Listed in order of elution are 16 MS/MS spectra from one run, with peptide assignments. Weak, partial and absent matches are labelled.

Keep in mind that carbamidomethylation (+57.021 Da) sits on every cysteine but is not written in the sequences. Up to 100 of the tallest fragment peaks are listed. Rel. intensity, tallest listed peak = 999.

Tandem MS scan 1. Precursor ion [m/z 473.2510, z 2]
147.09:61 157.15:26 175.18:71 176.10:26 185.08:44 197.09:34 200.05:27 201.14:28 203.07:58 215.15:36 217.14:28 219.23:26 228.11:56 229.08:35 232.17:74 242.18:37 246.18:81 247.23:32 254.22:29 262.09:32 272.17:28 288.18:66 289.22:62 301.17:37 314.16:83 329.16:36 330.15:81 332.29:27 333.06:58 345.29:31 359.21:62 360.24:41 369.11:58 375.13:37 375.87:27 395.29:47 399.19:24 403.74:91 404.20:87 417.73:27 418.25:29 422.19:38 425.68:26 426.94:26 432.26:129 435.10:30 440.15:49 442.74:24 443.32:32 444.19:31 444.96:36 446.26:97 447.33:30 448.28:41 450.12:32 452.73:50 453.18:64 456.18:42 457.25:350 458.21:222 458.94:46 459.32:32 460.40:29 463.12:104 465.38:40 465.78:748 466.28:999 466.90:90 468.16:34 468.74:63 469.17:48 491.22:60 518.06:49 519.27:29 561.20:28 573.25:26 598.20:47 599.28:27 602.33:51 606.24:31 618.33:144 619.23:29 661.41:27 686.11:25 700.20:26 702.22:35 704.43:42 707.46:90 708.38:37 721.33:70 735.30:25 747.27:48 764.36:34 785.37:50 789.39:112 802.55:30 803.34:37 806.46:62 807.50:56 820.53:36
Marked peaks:
m/z 175.18: y1
m/z 246.18: y2
m/z 375.13: y3
m/z 704.43: y6
m/z 242.18: b3
m/z 329.16: b4
Proposed peptide: AAVSELEAR (prob. 80%) / VDLGEGSLR (prob. 10%)

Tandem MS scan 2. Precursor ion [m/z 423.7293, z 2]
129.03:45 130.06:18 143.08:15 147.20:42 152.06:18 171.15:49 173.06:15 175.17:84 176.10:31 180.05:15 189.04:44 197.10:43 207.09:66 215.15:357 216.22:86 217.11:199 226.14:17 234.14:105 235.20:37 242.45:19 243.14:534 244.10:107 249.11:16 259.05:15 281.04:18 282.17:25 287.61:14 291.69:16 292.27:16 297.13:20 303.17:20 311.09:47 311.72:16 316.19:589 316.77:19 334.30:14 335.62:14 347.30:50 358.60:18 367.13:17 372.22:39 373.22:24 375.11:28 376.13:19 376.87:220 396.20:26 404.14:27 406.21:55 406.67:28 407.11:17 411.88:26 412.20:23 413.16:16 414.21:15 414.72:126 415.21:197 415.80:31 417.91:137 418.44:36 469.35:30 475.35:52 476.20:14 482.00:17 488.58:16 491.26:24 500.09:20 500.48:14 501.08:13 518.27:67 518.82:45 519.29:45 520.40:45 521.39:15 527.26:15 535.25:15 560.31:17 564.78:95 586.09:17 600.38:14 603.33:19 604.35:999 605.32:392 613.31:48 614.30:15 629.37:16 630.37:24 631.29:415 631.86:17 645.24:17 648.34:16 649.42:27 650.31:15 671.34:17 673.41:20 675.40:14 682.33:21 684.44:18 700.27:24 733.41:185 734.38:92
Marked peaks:
m/z 147.20: y1
m/z 234.14: y2
m/z 347.30: y3
m/z 475.35: y4
m/z 604.35: y5
m/z 733.41: y6
m/z 243.14: b2
m/z 372.22: b3
m/z 613.31: b5
m/z 700.27: b6
m/z 217.11: y2-NH3
m/z 682.33: b6-H2O
m/z 215.15: a2
m/z 414.72: parent-H2O++
m/z 476.20: y4 iso1
m/z 605.32: y5 iso1
m/z 614.30: b5 iso1
m/z 734.38: y6 iso1
Proposed peptide: LEEQLSK (prob. 80%) / IEEAGISK (prob. 5%)

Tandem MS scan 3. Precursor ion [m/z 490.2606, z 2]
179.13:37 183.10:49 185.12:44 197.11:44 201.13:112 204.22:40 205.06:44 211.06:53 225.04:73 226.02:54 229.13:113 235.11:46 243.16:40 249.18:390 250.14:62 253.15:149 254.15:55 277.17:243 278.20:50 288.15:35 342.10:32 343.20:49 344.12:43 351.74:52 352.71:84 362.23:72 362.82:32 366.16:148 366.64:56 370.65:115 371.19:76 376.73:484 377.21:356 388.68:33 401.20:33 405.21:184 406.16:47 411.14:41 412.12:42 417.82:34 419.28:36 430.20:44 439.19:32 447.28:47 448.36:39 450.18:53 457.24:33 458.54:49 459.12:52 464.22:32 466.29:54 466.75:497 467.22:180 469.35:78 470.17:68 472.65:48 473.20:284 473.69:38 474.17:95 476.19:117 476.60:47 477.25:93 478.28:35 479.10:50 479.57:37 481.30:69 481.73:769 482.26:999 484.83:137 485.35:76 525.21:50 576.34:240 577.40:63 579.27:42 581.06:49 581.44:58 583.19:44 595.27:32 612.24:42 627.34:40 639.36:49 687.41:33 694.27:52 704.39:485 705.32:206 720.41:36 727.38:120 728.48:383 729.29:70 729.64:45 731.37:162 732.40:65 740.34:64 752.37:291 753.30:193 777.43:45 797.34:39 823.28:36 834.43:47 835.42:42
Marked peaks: -
Proposed peptide: no confident match

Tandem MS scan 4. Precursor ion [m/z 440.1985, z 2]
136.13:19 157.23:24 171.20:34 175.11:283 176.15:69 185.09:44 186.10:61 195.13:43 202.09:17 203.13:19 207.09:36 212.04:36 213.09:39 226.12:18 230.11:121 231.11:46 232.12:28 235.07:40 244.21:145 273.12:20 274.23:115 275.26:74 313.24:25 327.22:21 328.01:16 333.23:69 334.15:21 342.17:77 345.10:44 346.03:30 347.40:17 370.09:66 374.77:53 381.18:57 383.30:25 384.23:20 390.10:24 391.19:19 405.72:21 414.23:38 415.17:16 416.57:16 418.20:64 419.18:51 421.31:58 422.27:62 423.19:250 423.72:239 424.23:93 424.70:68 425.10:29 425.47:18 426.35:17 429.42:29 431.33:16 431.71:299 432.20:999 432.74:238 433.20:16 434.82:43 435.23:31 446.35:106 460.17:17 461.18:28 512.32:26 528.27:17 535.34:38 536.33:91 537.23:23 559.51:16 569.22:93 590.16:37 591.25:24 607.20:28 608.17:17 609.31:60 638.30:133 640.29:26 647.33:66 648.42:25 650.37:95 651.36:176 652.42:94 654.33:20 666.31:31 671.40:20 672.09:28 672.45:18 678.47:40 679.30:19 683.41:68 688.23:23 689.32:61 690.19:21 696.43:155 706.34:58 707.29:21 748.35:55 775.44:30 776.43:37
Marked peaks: -
Proposed peptide: no reliable match

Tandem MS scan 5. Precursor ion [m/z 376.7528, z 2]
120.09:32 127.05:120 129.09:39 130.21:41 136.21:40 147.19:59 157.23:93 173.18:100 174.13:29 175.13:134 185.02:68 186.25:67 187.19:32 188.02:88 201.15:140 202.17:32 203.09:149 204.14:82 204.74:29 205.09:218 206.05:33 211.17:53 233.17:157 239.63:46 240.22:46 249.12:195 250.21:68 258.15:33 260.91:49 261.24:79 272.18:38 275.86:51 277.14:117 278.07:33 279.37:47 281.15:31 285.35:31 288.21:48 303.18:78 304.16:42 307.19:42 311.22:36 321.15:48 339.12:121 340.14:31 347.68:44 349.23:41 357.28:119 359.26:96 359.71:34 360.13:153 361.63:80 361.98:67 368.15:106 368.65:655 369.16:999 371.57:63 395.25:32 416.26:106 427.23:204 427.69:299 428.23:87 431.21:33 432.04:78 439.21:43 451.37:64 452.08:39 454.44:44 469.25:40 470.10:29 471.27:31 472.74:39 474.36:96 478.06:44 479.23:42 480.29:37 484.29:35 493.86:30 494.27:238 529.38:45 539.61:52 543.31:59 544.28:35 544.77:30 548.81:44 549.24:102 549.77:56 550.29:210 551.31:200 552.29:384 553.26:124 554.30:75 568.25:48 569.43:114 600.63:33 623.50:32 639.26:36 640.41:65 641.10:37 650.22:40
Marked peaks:
m/z 147.19: y1
m/z 211.17: b2
m/z 549.24: b5
m/z 368.65: parent-NH3++
Proposed peptide: PILPKGK (prob. 20%) / LPKPLGK (prob. 10%)

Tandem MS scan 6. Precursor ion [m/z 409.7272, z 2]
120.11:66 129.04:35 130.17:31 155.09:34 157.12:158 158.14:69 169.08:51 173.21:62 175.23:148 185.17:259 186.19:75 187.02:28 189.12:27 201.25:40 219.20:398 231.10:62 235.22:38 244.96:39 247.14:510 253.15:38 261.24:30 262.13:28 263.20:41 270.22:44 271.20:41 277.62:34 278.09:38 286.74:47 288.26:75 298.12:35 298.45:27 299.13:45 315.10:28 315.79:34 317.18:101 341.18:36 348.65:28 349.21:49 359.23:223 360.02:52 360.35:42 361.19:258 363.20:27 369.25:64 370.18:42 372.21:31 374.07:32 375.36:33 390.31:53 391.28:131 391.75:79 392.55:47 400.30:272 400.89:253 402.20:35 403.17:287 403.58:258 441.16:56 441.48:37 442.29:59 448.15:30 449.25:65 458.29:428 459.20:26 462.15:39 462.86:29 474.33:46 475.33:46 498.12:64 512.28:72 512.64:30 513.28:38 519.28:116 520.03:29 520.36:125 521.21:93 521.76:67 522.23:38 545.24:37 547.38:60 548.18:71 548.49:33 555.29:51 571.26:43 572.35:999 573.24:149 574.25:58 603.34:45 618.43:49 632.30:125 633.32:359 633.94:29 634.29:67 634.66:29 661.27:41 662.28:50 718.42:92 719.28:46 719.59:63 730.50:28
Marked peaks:
m/z 175.23: y1
m/z 458.29: y4
m/z 572.35: y5
m/z 247.14: b2
m/z 545.24: b5
m/z 157.12: y1-H2O
m/z 219.20: a2
m/z 361.19: y3 or b3
m/z 400.89: parent-H2O++
m/z 120.11: imm F
m/z 459.20: y4 iso1
m/z 573.24: y5 iso1
Proposed peptide: VFNPSVR (prob. 80%)

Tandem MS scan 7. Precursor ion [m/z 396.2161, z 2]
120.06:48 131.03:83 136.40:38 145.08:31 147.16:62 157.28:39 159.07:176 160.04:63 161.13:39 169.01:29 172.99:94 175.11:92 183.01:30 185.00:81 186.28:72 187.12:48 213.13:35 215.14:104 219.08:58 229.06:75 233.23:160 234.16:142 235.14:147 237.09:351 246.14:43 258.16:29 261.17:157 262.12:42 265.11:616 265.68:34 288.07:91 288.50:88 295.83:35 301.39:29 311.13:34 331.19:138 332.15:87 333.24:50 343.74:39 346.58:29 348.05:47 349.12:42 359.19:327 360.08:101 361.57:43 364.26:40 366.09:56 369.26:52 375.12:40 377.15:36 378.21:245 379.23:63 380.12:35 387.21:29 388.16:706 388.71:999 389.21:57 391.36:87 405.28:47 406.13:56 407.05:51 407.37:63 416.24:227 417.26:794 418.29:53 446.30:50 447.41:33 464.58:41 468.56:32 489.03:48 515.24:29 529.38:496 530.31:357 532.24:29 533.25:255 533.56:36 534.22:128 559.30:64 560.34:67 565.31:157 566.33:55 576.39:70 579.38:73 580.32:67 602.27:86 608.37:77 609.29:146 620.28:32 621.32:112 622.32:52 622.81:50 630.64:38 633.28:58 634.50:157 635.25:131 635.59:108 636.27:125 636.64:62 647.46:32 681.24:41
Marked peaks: -
Proposed peptide: no peptide assigned

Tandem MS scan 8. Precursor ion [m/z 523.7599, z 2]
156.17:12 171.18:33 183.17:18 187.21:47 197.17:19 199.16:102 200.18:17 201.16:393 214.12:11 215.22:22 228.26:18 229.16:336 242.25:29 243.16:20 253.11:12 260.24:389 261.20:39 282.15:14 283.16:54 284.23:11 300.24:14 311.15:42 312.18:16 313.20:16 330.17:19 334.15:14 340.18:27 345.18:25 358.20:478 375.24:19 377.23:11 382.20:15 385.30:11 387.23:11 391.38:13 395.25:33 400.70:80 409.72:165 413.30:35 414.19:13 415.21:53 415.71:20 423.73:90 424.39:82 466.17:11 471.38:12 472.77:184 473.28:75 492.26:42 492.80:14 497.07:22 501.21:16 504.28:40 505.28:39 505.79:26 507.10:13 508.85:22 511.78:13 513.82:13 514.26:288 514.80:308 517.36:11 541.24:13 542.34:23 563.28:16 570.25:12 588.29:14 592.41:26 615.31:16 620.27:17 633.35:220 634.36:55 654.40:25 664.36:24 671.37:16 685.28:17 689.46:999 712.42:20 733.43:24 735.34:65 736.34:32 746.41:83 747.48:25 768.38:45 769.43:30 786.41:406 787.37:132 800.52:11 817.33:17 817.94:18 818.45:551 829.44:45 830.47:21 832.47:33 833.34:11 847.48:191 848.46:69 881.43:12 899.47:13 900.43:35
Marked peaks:
m/z 260.24: y2
m/z 592.41: y6
m/z 689.46: y7
m/z 345.18: y7++
m/z 818.45: y8
m/z 409.72: y8++
m/z 229.16: b2
m/z 358.20: b3
m/z 542.34: b5
m/z 787.37: b8
m/z 900.43: b9
m/z 242.25: y2-H2O
m/z 400.70: y8-H2O++
m/z 340.18: b3-H2O
m/z 201.16: a2
m/z 514.80: parent-H2O++
Proposed peptide: DIEPSGGMIK (prob. 95%)
Chemical formula: C44H75N11O16S; Error: -5.9 ppm; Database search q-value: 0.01

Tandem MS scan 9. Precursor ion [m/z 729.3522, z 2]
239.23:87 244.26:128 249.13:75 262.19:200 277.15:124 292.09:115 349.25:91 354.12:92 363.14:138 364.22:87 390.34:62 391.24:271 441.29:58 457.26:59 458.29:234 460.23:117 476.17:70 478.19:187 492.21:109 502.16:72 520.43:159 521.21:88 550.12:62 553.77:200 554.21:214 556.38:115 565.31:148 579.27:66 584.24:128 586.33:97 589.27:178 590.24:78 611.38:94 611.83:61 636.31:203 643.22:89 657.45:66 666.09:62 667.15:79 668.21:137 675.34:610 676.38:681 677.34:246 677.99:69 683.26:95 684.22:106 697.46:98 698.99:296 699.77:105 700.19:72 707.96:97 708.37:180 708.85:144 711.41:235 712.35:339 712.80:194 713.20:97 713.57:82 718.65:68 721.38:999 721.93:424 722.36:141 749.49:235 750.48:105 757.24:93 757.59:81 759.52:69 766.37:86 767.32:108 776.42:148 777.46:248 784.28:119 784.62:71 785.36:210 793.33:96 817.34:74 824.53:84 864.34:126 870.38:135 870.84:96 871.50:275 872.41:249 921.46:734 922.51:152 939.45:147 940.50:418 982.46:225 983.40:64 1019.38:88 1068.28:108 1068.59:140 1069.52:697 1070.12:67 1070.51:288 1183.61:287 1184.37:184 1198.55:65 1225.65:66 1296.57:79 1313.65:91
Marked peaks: -
Proposed peptide: unknown

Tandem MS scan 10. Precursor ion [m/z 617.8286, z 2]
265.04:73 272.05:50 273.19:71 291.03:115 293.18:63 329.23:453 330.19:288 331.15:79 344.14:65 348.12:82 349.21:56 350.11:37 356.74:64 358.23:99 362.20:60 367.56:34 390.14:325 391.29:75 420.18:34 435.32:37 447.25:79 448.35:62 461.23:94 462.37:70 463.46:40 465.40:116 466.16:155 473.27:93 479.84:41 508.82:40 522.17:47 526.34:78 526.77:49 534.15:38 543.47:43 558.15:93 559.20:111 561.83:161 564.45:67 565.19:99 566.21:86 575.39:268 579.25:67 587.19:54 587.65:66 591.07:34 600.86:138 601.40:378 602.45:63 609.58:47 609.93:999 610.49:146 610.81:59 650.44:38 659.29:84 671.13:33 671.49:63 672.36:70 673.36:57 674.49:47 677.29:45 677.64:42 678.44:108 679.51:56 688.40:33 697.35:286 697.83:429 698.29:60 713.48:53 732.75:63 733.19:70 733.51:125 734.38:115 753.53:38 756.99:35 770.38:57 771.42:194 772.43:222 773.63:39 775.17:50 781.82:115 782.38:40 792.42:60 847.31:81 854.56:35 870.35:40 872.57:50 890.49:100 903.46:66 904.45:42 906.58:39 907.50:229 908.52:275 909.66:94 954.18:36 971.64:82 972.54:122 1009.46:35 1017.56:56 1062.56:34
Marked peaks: -
Proposed peptide: not identified

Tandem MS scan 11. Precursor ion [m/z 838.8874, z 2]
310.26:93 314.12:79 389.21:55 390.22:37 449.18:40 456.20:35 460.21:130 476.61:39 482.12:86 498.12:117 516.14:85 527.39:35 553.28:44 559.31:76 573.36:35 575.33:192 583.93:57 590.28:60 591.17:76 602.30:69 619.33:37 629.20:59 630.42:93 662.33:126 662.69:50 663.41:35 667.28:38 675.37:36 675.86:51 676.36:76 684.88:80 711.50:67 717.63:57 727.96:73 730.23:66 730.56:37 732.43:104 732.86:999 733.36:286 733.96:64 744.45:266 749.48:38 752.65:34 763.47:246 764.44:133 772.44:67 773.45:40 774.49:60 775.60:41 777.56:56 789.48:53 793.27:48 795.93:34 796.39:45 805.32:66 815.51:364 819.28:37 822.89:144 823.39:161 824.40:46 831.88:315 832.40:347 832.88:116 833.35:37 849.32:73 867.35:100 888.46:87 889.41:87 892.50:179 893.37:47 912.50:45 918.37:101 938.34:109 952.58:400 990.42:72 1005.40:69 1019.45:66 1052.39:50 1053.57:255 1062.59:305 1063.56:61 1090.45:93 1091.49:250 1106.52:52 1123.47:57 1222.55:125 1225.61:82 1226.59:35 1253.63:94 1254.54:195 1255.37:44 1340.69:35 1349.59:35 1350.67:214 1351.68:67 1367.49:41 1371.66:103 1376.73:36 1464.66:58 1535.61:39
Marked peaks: -
Proposed peptide: no reliable match

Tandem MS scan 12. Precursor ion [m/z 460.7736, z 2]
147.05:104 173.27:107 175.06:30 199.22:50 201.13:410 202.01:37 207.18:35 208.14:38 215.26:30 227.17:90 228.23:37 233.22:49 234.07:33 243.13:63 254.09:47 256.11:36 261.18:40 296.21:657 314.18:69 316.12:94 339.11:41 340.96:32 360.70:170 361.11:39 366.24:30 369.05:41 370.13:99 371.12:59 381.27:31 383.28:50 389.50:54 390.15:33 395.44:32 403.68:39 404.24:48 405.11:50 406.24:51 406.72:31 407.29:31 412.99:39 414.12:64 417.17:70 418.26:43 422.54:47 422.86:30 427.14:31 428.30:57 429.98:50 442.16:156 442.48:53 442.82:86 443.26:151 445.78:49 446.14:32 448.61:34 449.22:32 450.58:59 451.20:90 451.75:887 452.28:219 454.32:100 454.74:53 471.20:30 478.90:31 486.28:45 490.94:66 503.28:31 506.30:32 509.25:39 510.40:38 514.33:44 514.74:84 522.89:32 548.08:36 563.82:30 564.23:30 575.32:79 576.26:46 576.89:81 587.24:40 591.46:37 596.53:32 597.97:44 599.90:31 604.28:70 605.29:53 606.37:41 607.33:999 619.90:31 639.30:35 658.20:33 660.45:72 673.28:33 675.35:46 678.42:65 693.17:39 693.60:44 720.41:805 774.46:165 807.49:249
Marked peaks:
m/z 147.05: y1
m/z 607.33: y5
m/z 720.41: y6
m/z 360.70: y6++
m/z 807.49: y7
m/z 201.13: b2
m/z 314.18: b3
m/z 774.46: b7
m/z 243.13: y2-NH3
m/z 296.21: b3-H2O
m/z 173.27: a2
m/z 451.75: parent-H2O++
Proposed peptide: LSLPYSLK (prob. 60%)

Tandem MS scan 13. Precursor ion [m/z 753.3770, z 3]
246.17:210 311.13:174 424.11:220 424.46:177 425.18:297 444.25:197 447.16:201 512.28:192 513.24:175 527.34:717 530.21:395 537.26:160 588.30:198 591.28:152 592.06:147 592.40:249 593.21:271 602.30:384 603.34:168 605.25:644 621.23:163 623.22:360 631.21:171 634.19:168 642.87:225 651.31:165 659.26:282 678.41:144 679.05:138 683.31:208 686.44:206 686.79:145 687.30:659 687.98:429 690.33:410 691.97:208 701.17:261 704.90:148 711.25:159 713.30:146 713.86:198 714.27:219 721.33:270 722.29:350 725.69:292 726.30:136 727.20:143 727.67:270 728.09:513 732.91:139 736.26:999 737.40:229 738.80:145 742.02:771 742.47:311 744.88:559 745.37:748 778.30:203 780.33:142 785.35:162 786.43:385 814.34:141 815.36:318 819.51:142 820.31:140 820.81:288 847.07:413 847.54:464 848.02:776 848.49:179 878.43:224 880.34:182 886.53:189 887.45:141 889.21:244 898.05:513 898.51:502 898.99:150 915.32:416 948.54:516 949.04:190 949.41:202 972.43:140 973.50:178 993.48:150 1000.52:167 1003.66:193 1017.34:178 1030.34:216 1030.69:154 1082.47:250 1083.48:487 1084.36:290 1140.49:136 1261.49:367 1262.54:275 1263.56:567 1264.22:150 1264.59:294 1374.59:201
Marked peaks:
m/z 602.30: y6
m/z 815.36: y8
m/z 886.53: y9
m/z 690.33: y13++
m/z 725.69: y14++
m/z 847.07: y17++
m/z 623.22: b6
m/z 880.34: b9
m/z 993.48: b10
m/z 687.30: b13++
m/z 722.29: b14++
m/z 447.16: b4-H2O
m/z 605.25: b6-H2O
m/z 603.34: y6 iso1
Proposed peptide: EAYTTGEGALEHLANVGAVVEK (prob. 90%)
Chemical formula: C98H156N26O35; Error: -6.0 ppm; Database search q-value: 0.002

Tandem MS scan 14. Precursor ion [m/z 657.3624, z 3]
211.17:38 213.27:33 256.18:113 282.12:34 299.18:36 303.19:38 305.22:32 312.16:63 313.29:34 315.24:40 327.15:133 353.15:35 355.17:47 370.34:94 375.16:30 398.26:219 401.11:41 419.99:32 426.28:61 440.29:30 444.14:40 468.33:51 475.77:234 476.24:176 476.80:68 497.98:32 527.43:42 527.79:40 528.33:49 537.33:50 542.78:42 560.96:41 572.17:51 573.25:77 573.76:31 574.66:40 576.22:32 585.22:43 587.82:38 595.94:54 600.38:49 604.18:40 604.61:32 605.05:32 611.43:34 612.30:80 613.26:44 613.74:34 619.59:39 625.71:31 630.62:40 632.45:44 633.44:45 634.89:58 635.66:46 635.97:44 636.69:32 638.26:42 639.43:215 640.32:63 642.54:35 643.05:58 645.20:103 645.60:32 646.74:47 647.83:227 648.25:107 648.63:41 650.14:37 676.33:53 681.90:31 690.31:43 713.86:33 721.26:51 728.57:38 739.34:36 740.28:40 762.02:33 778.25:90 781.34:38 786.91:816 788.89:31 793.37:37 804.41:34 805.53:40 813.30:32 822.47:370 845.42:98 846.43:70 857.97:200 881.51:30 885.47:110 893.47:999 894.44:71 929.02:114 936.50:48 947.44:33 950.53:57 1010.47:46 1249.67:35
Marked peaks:
m/z 303.19: y3
m/z 440.29: y4
m/z 537.33: y5
m/z 936.50: y10
m/z 786.91: y16++
m/z 822.47: y17++
m/z 857.97: y18++
m/z 893.47: y19++
m/z 929.02: y20++
m/z 256.18: b3
m/z 327.15: b4
m/z 398.26: b5
m/z 370.34: a5
m/z 778.25: y16-H2O++ or y16-NH3++
Proposed peptide: LAAAAPAELLLADAAAPHGAR (prob. 95%)
Chemical formula: C87H144N26O26; Error: -4.6 ppm; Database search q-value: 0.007

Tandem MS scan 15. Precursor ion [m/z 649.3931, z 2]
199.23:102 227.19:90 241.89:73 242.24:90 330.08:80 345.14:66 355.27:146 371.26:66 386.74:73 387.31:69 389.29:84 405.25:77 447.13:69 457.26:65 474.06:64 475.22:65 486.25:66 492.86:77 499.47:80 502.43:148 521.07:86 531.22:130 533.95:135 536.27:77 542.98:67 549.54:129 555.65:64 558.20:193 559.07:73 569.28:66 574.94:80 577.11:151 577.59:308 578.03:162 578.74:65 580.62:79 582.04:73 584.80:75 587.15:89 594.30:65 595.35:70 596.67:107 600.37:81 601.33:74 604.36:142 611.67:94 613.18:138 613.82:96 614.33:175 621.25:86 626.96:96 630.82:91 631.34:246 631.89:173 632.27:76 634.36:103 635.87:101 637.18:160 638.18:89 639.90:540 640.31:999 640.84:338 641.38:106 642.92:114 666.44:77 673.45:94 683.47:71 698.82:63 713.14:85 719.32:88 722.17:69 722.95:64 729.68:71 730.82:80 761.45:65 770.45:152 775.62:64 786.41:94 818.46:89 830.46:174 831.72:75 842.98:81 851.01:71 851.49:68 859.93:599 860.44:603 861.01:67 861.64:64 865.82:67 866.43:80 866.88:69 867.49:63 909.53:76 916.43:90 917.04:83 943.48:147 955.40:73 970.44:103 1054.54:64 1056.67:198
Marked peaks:
m/z 389.29: y3
m/z 502.43: y4
m/z 830.46: y7
m/z 943.48: y8
m/z 1056.67: y9
m/z 242.24: b2
m/z 355.27: b3
m/z 683.47: b6
m/z 909.53: b8
m/z 371.26: y3-H2O
m/z 666.44: b6-NH3
m/z 640.31: parent-H2O++
Proposed peptide: IQLLTNLLQNK (prob. 85%)
Chemical formula: C58H104N16O17; Error: -3.8 ppm; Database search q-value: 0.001

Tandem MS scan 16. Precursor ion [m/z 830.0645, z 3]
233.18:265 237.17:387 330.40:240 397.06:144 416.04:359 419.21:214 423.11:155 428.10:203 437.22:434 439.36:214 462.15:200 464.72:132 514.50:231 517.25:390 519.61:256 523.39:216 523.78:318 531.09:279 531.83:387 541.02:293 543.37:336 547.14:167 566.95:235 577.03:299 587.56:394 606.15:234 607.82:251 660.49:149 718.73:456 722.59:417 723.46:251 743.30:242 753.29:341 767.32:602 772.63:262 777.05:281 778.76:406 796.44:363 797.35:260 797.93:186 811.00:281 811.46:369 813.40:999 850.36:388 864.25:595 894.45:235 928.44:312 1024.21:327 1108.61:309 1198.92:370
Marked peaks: -
Proposed peptide: no peptide assigned

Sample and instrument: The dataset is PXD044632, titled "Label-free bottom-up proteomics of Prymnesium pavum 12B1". The sample is from Prymnesium parvum. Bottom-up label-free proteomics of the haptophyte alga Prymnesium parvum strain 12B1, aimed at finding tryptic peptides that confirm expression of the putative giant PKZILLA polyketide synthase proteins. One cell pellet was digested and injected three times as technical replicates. Conditions of this sample: strain: 12B1; material: lyophilized cell pellet; extract: tryptic peptides (urea/SDS lysate). Proteins were digested with trypsin. These are CID spectra acquired on Orbitrap Fusion. Low-resolution MS/MS; allow 0.5 m/z on fragment masses.